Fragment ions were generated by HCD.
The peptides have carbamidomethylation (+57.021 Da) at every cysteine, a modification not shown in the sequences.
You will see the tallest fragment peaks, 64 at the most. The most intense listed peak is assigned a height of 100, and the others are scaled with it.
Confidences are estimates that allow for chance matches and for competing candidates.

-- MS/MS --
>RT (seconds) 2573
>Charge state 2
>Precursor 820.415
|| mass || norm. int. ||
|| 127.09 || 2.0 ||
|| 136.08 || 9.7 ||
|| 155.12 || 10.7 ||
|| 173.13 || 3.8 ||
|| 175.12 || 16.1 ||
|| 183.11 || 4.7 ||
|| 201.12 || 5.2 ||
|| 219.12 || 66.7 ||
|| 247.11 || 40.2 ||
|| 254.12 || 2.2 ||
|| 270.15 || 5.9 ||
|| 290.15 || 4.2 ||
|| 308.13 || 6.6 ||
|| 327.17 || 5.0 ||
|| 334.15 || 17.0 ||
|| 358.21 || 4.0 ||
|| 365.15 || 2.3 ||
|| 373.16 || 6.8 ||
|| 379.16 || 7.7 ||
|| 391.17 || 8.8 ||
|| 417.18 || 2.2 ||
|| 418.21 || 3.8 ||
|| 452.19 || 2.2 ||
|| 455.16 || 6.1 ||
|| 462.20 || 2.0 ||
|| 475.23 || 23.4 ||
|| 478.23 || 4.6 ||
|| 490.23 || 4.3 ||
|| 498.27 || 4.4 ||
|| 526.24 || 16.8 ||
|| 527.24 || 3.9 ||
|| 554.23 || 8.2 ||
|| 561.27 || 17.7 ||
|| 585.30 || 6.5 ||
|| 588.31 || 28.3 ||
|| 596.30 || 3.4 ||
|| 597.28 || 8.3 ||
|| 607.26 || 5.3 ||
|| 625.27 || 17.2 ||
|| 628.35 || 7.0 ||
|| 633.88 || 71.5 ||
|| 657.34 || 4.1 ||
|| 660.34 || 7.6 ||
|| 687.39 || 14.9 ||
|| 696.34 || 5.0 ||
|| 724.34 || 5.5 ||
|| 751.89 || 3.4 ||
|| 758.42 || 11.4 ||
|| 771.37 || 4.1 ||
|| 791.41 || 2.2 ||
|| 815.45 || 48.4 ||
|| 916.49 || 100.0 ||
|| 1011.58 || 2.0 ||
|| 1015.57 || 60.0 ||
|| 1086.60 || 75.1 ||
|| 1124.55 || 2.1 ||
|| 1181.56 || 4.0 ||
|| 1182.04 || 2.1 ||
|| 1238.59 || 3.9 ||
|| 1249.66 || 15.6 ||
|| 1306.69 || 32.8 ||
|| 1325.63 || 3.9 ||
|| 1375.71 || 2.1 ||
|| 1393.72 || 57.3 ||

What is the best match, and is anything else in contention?
M[Oxidation]VSGYAVTGAVLGQDR
Confidence: high
Could also be: none in contention

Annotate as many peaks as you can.
immonium Y: 136.08
int. VT-CO: 173.13
y1: 175.12
b2-CH4SO: 183.11
int. VT: 201.12
a2: 219.12
b2: 247.11
b3-CH4SO: 270.15
y2: 290.15
int. SGY: 308.13
b4-CH4SO: 327.17
b3: 334.15
b4-H2O: 373.16
int. SGYA: 379.16
b4: 391.17
y3: 418.21
y4: 475.23
b5-CH4SO: 490.23
b5: 554.23
b6-CH4SO: 561.27
y5: 588.31
a6: 597.28
b6-H2O: 607.26
b6: 625.27
b7-CH4SO: 660.34
y6: 687.39
a7: 696.34
b7: 724.34
y7: 758.42
y8: 815.45
y9: 916.49
y10: 1015.57
y11: 1086.60
y12: 1249.66
y13: 1306.69
y14-H2O: 1375.71
y14: 1393.72